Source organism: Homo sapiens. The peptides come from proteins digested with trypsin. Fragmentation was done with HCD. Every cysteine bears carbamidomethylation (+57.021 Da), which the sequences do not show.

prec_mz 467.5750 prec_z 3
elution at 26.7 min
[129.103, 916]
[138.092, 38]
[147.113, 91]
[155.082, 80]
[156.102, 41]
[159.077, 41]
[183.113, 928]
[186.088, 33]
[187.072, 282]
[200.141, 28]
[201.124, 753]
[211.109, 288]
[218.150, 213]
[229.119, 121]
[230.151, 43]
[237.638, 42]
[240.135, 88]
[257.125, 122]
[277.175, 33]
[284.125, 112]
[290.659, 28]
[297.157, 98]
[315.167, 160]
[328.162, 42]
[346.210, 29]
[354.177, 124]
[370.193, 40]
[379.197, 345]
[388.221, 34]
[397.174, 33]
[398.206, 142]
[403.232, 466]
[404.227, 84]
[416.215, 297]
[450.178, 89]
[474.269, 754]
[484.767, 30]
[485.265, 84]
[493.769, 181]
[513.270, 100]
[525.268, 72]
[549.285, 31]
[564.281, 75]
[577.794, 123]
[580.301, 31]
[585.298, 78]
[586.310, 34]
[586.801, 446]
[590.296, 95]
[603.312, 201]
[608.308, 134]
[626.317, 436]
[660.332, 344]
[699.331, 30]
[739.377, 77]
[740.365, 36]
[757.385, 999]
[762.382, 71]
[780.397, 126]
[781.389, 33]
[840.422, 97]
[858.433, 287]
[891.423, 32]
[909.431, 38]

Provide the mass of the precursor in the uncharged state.
1399.703 Da, from (m/z − 1.00728) × 3.

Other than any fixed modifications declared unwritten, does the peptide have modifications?
Yes: deamidation on Q9.

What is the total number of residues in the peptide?
Number of residues: 14.

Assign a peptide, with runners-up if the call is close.
EVGEKTPGQ(+0.98)AGQAK
Estimated probability: 0.99

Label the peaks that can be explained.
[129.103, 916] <y1-H2O>
[138.092, 38] <unassigned>
[147.113, 91] <y1>
[155.082, 80] <int PG>
[156.102, 41] <unassigned>
[159.077, 41] <int GE-CO>
[183.113, 928] <unassigned>
[186.088, 33] <int GQ>
[187.072, 282] <int GE>
[200.141, 28] <y2-H2O>
[201.124, 753] <a2>
[211.109, 288] <b2-H2O>
[218.150, 213] <y2>
[229.119, 121] <b2>
[230.151, 43] <int KT>
[237.638, 42] <y5^2+>
[240.135, 88] <unassigned>
[257.125, 122] <int AGQ>
[277.175, 33] <unassigned>
[284.125, 112] <int PGQ(+0.98)>
[290.659, 28] <unassigned>
[297.157, 98] <int GEK-H2O>
[315.167, 160] <int GEK>
[328.162, 42] <int AGQA>
[346.210, 29] <y3>
[354.177, 124] <unassigned>
[370.193, 40] <unassigned>
[379.197, 345] <y8^2+>
[388.221, 34] <unassigned>
[397.174, 33] <b4-H2O>
[398.206, 142] <unassigned>
[403.232, 466] <y4>
[404.227, 84] <unassigned>
[416.215, 297] <int GEKT>
[450.178, 89] <unassigned>
[474.269, 754] <y5>
[484.767, 30] <y10-H2O^2+>
[485.265, 84] <unassigned>
[493.769, 181] <y10^2+>
[513.270, 100] <unassigned>
[525.268, 72] <b5-H2O>
[549.285, 31] <y11-H2O^2+>
[564.281, 75] <unassigned>
[577.794, 123] <y12-H2O^2+>
[580.301, 31] <unassigned>
[585.298, 78] <unassigned>
[586.310, 34] <unassigned>
[586.801, 446] <y12^2+>
[590.296, 95] <unassigned>
[603.312, 201] <y6>
[608.308, 134] <unassigned>
[626.317, 436] <b6-H2O>
[660.332, 344] <y7>
[699.331, 30] <unassigned>
[739.377, 77] <unassigned>
[740.365, 36] <y8-NH3>
[757.385, 999] <y8>
[762.382, 71] <unassigned>
[780.397, 126] <b8-H2O>
[781.389, 33] <unassigned>
[840.422, 97] <y9-H2O>
[858.433, 287] <y9>
[891.423, 32] <unassigned>
[909.431, 38] <b9-H2O>

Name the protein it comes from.
Myosin light chain kinase 2, skeletal/cardiac muscle (MYLK2, Q9H1R3), residues 206 to 219.

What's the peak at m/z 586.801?
m/z 586.801, ion y12^2+, the last 12 residues (GEKTPGQAGQAK), charge 2+.

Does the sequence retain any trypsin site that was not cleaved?
Uncut after K5; total 1.

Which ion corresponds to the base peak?
The signal at m/z 757.385 is annotated y8: the last 8 residues (PGQAGQAK), charge 1+.